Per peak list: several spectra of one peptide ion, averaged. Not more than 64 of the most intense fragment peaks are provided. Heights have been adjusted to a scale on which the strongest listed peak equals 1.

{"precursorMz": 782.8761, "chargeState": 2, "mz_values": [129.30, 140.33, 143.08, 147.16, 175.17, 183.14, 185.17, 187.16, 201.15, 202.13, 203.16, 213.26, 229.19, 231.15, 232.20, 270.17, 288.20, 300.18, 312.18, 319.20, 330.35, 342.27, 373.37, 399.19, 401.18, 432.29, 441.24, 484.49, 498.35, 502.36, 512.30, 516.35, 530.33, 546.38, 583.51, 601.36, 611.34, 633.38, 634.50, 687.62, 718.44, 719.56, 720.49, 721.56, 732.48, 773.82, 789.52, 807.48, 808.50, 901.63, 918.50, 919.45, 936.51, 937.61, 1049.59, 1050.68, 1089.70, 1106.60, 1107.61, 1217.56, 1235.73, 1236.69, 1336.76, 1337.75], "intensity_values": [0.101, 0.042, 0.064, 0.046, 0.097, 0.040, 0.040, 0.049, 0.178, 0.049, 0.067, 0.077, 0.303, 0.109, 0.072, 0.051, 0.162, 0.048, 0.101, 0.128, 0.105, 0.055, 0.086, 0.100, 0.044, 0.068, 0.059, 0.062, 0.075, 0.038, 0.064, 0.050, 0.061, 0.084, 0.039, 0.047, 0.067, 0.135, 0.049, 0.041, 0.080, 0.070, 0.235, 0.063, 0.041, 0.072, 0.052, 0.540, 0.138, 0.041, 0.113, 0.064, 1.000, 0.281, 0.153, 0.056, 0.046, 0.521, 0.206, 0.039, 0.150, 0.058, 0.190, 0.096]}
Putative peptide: VETEGIESSSNLSGR (0.99)
Share of listed intensity explained: 74%
Backbone bonds with an ion: 13 of 14
Fragment assignments: 175.17 y1, 201.15 a2, 229.19 b2, 232.20 y2, 312.18 b3-H2O, 319.20 y3, 330.35 b3, 432.29 y4, 441.24 b4-H2O, 498.35 b5-H2O, 516.35 b5, 546.38 y5, 601.36 a6, 611.34 b6-H2O, 633.38 y6, 634.50 y6 13C, 720.49 y7, 721.56 y7 13C, 789.52 y8-H2O, 807.48 y8, 808.50 y8 13C, 918.50 y9-H2O, 936.51 y9, 937.61 y9 13C, 1049.59 y10, 1050.68 y10 13C, 1106.60 y11, 1107.61 y11 13C, 1217.56 y12-H2O, 1235.73 y12, 1236.69 y12 13C, 1336.76 y13, 1337.75 y13 13C

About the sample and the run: Source organism: Zea mays. Fragmentation type: HCD. Fragment masses are of low resolution, good to about 0.5 m/z.